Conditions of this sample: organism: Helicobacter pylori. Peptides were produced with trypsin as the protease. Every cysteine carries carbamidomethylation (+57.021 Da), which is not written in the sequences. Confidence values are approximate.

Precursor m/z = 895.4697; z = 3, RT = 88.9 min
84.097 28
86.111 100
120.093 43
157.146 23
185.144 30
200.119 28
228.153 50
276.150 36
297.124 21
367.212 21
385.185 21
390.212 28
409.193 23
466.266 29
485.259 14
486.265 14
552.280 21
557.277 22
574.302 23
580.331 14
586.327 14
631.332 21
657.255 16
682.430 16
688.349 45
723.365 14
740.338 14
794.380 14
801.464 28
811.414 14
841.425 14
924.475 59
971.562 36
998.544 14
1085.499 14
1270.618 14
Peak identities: 276.150 is y2 +EK, 390.212 is y3 +N, 574.302 is y5 +LA, 631.332 is y6 +G, 688.349 is y7 +G, 801.464 is y8 +L, 971.562 is y10 +GI, 486.265 is y10++, 811.414 is b8, 924.475 is b9 +I, 1270.618 is b12 +FQA, 557.277 is y5-NH3, 367.212 is b4-NH3, 552.280 is b6-NH3, 794.380 is b8-NH3
Call: AIAQNAQNIFQALMQAGILGGLANEK (0.90)
Mods: none; Monoisotopic mass: 2683.4116 Da; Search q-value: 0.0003; Residues the ladder does not order: A1-N8, F10-A12, L13-A16, G17-I18, L22-A23, E25-K26